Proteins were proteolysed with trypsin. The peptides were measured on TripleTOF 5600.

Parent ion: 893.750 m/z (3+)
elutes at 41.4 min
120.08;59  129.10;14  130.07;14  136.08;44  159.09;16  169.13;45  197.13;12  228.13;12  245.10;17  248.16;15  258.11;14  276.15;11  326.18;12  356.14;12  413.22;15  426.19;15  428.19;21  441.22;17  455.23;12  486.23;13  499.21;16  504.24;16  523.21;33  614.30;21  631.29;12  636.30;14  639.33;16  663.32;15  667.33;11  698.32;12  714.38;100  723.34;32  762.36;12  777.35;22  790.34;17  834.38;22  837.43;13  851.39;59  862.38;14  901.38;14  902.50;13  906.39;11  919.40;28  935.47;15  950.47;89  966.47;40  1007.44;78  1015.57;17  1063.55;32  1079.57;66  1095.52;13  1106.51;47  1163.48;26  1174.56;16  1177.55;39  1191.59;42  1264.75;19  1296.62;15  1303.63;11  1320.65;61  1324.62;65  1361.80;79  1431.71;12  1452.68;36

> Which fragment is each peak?
y2 +TK (248.16); y4 +C[+57.0215]D (523.21); y5 +L (636.30); y6 +S (723.34); y7 +Q (851.39); y8 +V (950.47); y9 +L (1063.55); y10 +Q (1191.59); y11 +E (1320.65); b3 +YTY (428.19); b4 +A (499.21); b6 +YQ (790.34); b7 +E (919.40); b9 +PM[+15.9949] (1163.48); y7-NH3 (834.38); y10-NH3 (1174.56); y11-NH3 (1303.63); b7-H2O (901.38); int(PM[+15.9949]PV) (441.22); int(PM[+15.9949]PVEQ) (698.32); immonium Y (136.08)

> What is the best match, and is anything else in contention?
YTYAYQEPM[+15.9949]PVEQLVQSLC[+57.0215]DTK - 99%